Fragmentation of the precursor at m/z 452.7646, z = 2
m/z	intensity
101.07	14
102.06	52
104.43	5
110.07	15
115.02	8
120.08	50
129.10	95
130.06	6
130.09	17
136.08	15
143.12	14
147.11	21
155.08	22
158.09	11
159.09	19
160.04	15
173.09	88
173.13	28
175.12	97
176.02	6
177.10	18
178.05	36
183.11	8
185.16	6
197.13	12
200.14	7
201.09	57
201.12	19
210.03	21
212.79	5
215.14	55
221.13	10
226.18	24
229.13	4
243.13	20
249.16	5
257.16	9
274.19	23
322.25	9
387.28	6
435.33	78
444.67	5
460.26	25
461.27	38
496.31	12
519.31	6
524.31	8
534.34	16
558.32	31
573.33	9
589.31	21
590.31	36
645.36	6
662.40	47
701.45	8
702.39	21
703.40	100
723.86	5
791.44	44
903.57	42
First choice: IEQFLVR
Certainty: near certain
Precursor error: -3.5 ppm | Matched intensity: 29%
Ion assignments: 175.12 y1 | 274.19 y2 | 387.28 y3 | 534.34 y4 | 662.40 y5 | 791.44 y6 | 243.13 b2 | 158.09 y1-NH3 | 257.16 y2-NH3 | 215.14 a2 | 101.07 imm(Q) | 102.06 imm(E) | 120.08 imm(F)

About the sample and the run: Protein digestion was performed with trypsin. Acquisition was done on Orbitrap Fusion. Peaks come from MaxQuant's processed lists, in which most multiply charged fragments are given as 1+.